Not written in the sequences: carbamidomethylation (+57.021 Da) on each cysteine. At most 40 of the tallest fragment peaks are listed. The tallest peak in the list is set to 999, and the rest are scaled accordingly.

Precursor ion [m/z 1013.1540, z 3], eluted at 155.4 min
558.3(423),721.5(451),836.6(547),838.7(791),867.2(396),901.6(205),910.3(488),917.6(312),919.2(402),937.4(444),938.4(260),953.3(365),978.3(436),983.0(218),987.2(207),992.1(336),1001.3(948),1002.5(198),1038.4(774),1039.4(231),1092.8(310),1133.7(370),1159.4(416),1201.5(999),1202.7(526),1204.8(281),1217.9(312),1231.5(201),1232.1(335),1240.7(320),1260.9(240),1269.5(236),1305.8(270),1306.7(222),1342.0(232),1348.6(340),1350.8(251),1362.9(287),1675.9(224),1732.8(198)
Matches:
* GTLVHLLNDVAATGPETFYTTDYGYYR, very high, 99%
Mods: none; Calculated mass: 3036.4505 Da; Error: -3.4 ppm; Bond coverage: 13 of 26; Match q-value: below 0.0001; Neutral mass: 3036.440 Da; Residues whose order the peaks leave open: G1-A11, P15-T17, Y26-R27
Explained peaks: 1201.5 is y9, 838.7 is y13^2, 1038.4 is y8, 836.6 is y6, 1202.7 is y9 M+1, 910.3 is b18-H2O^2, 721.5 is y5, 937.4 is y7, 558.3 is y4, 1159.4 is b22^2, 919.2 is b18^2, 867.2 is y14^2, 1133.7 is b11, 953.3 is y16^2, 1348.6 is y10, 1240.7 is b23^2, 917.6 is y15^2, 1092.8 is b21-H2O^2, 1362.9 is b14, 1204.8 is b12, 1305.8 is b13, 938.4 is y7 M+1, 1350.8 is b25^2, 1269.5 is b24^2, 1342.0 is b25-H2O^2, 1039.4 is y8 M+1, 1675.9 is y13, 1306.7 is b13 M+1, 1231.5 is b23-H2O^2, 1732.8 is y14

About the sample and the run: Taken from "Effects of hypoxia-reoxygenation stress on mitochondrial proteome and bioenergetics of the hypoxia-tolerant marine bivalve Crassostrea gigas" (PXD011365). The sample originates from Magallana gigas. Sample details: material: gill mitochondria; extract: phosphoprotein-enriched mitochondrial proteins. Proteins were subjected to digestion with trypsin. Dissociation method: CID. Fragment m/z values are accurate only to about 0.5.